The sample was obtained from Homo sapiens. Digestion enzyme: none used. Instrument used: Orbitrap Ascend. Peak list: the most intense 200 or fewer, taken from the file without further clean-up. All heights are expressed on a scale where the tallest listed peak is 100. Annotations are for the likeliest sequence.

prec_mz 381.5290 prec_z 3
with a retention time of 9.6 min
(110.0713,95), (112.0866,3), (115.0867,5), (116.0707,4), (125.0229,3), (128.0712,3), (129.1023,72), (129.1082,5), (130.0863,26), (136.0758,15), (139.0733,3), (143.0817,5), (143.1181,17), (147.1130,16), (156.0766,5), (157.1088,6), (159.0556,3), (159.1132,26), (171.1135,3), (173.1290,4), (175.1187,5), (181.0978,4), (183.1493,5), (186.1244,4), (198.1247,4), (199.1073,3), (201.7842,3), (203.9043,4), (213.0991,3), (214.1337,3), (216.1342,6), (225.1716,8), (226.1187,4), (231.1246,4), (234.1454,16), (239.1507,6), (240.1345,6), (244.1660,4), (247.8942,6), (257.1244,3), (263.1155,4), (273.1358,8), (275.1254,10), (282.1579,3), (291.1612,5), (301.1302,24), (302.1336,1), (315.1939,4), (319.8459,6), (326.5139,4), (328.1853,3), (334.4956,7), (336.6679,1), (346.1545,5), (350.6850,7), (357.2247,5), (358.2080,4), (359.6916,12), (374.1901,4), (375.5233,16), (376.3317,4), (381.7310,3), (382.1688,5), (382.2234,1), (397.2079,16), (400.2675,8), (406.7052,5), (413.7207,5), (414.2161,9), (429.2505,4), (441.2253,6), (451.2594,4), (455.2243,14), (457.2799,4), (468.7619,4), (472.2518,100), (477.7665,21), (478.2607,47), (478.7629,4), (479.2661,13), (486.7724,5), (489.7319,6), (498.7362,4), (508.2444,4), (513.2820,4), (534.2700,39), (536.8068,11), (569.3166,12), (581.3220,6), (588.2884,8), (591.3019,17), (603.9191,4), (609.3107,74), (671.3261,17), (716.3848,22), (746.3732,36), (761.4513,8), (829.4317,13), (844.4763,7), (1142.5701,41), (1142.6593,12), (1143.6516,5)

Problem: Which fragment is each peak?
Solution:
m/z 110.07: imm(H)
m/z 112.09: imm(R-NH3)
m/z 129.10: y1-H2O
m/z 130.09: y1-NH3
m/z 136.08: imm(Y)
m/z 147.11: y1
m/z 199.11: y3++
m/z 216.13: y2-H2O
m/z 234.15: y2
m/z 273.14: HY-CO internal
m/z 275.13: HH internal
m/z 301.13: HY internal
m/z 302.13: HY internal 13C
m/z 357.22: b3
m/z 375.52: prec-H2O+++
m/z 397.21: y3
m/z 455.22: b7++
m/z 472.25: b4
m/z 489.73: b8-H2O++
m/z 498.74: b8++
m/z 534.27: y4
m/z 591.30: b5-H2O
m/z 609.31: b5
m/z 671.33: y5
m/z 746.37: b6
m/z 1142.57: prec

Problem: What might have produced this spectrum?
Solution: RISDHHYSK
Certainty: near certain

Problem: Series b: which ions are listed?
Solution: b3, b4, b5, b6, b7 and b8.

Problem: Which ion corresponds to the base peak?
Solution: The ion observed at m/z 472.2518 is b4. It represents the first 4 residues (RISD), charge 1+.

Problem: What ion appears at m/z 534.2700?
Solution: Ion: y4. m/z: 534.2700. Corresponds to the last 4 residues (HYSK), charge 1+.

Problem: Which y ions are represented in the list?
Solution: y1, y2, y3, y4 and y5.